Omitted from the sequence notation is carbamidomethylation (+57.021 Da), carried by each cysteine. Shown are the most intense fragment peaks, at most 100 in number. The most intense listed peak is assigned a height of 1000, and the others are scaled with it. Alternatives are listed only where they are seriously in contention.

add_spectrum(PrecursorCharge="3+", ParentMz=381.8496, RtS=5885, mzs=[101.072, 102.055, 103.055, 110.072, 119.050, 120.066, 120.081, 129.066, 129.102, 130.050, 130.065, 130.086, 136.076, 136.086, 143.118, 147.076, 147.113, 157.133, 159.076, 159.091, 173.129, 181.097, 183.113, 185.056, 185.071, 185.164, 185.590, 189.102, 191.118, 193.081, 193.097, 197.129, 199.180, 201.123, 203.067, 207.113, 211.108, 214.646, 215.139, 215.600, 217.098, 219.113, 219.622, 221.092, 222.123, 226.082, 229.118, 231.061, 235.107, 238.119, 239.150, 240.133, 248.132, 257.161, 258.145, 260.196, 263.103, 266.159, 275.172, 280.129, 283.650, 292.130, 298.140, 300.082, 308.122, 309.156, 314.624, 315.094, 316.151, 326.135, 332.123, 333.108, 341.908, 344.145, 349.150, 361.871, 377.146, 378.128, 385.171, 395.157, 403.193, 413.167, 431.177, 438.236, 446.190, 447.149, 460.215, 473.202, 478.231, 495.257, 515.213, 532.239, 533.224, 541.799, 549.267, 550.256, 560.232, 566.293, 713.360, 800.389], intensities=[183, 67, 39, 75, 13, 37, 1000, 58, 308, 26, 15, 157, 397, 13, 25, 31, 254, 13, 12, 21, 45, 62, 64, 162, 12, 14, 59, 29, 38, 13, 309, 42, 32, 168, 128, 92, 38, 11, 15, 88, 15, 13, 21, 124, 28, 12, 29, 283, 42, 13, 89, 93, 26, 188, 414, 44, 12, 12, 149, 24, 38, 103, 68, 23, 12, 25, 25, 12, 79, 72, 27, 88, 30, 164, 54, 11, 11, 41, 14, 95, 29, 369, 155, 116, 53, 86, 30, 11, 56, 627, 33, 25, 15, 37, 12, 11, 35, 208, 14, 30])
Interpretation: DDLSFAGYQK
Match confidence: 0.99
Elemental formula: C51H74N12O18 | Calculated mass: 1142.5244 Da | Bonds covered: 8 of 9 | Species: Homo sapiens
Interpreted peaks:
  147.113 y1+
  275.172 y2+
  438.236 y3+
  219.622 y3++
  495.257 y4+
  248.132 y4++
  566.293 y5+
  283.650 y5++
  713.360 y6+
  800.389 y7+
  231.061 b2+
  344.145 b3+
  431.177 b4+
  129.102 y1-H2O+
  130.086 y1-NH3+
  257.161 y2-H2O+
  258.145 y2-NH3+
  211.108 y3-NH3++
  478.231 y4-NH3+
  549.267 y5-NH3+
  326.135 b3-H2O+
  413.167 b4-H2O+
  560.232 b5-H2O+
  203.067 a2+
  316.151 a3+
  129.066 internal AG
  173.129 internal LS-CO
  183.113 internal LS-H2O
  191.118 internal FA-CO
  193.097 internal GY-CO
  201.123 internal LS
  207.113 internal SF-CO
  217.098 internal SF-H2O
  219.113 internal FA
  221.092 internal GY
  229.118 internal DL
  235.107 internal SF
  292.130 internal YQ
  349.150 internal GYQ
  101.072 imm(Q)
  120.081 imm(F)
  136.076 imm(Y)

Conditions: In terms of species, the sample is from Homo sapiens. Experimental condition: material: colorectal tissue, microdissected cells (FFPE); clinical group: adenoma. The digest was prepared with trypsin. The spectra were recorded with HCD fragmentation.